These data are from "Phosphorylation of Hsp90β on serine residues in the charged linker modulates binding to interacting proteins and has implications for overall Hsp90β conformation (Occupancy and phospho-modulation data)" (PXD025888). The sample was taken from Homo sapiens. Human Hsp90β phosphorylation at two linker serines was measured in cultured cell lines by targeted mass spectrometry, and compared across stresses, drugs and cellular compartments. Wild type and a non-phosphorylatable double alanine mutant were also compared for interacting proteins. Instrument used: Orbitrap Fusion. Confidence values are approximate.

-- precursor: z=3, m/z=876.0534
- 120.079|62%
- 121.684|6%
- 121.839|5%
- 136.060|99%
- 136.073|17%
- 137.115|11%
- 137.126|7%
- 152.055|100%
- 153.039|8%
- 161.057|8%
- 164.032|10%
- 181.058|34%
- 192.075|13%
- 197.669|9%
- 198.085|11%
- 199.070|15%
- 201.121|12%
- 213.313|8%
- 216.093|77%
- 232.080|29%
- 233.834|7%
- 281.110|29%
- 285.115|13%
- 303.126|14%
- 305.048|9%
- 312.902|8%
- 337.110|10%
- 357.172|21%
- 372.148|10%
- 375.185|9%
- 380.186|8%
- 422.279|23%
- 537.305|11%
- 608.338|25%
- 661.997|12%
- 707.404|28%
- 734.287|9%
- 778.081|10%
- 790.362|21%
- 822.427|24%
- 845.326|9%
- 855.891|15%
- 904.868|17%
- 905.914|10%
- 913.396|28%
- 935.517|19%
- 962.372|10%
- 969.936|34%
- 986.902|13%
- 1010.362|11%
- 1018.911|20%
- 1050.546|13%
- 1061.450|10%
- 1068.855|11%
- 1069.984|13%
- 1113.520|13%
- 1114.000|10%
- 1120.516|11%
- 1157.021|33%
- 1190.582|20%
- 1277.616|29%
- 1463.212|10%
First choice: SQSSSLLDMGNMSAS(ph)DLDVADR(+10)TK(+8)
Probability: 0.80
Next best: SQSSSLLDMGNMS(ph)ASDLDVADR(+10)TK(+8), 0.15
Protein: Exocyst complex component 1 (EXOC1, Q9NV70)
Organism: Homo sapiens
Precursor neutral mass: 2625.138 Da
Peak labels (top candidate): 120.079 = y(2)-17^2+, 137.115 = y(1)-18, 198.085 = b(2)-18, 199.070 = b(2)-17, 201.121 = SL internal, 216.093 = b(2), 285.115 = b(3)-18, 303.126 = b(3), 372.148 = b(4)-18, 375.185 = SSSL internal, 422.279 = y(3), 537.305 = y(4), 608.338 = y(5), 707.404 = y(6), 790.362 = y(15)-98^2+, 822.427 = y(7), 855.891 = y(16)-98^2+, 904.868 = y(16)^2+, 913.396 = y(17)-98^2+, 935.517 = y(8), 962.372 = y(17)^2+, 969.936 = y(18)-98^2+, 1018.911 = y(18)^2+, 1050.546 = y(9), 1069.984 = y(20)-98^2+, 1113.520 = y(21)-98^2+, 1157.021 = y(22)-98^2+, 1190.582 = y(11)-98, 1277.616 = y(12)-98